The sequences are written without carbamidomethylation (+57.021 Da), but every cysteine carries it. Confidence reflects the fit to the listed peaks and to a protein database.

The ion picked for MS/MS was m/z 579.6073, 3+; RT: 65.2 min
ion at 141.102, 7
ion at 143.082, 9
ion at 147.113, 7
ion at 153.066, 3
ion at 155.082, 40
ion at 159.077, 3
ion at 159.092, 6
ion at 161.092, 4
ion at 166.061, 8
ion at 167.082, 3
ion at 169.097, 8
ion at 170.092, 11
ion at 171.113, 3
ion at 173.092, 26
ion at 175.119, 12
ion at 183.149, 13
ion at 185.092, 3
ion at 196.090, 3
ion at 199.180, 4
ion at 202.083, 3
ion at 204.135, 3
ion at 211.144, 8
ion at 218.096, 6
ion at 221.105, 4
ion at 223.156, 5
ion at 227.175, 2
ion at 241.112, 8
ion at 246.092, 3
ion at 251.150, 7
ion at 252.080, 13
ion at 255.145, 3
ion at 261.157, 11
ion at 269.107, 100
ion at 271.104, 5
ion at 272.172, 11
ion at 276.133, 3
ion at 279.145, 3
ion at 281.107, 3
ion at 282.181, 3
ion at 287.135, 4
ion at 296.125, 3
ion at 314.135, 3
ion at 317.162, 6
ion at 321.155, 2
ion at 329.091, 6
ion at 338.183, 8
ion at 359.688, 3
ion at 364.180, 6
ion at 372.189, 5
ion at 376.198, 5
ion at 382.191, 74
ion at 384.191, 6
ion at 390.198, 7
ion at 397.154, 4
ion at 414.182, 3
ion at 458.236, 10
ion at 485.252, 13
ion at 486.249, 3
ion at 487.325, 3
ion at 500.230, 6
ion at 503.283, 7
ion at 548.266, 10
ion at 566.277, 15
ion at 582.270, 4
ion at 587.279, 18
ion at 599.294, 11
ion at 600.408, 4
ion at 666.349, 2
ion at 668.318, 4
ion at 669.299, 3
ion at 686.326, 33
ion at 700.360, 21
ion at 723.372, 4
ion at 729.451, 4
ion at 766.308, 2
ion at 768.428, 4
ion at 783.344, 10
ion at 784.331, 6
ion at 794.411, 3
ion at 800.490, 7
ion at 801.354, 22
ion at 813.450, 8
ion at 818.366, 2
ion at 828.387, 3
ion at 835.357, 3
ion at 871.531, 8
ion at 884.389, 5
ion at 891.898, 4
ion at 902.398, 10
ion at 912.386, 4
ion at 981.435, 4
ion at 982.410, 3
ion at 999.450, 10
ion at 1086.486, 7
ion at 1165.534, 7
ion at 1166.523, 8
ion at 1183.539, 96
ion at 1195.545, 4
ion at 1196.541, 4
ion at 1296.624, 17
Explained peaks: y1 = 175.119 | y2 = 338.183 | y3 = 485.252 | y4 = 599.294 | y5 = 686.326 | y6 = 801.354 | y7 = 902.398 | y8 = 999.450 | y8 2+ = 500.230 | y9 = 1086.486 | y10 = 1183.539 | y11 = 1296.624 | b3 2+ = 221.105 | y2-NH3 = 321.155 | y4-NH3 = 582.270 | y5-H2O = 668.318 | y5-NH3 = 669.299 | y6-H2O = 783.344 | y6-NH3 = 784.331 | y7-H2O = 884.389 | y8-H2O = 981.435 | y10-H2O = 1165.534 | internal PTD-H2O = 296.125 | internal PTD = 314.135
ID: RM(+15.99)HLPSPTDSNFYR [90%]
Modifications: oxidation on M2; Error: -5.7 ppm; Source protein: Epidermal growth factor receptor (EGFR, P00533); Location: 986-999

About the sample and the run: This sample is of Homo sapiens origin. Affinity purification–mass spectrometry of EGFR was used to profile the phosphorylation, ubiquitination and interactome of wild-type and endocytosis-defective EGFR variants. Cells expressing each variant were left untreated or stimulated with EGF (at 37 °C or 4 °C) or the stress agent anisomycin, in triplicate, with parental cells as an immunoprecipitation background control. The sample: material: cells; genotype: wild type EGFR; extract: EGFR immunoprecipitate; method: AP-MS, Q Exactive. Fragmentation by HCD.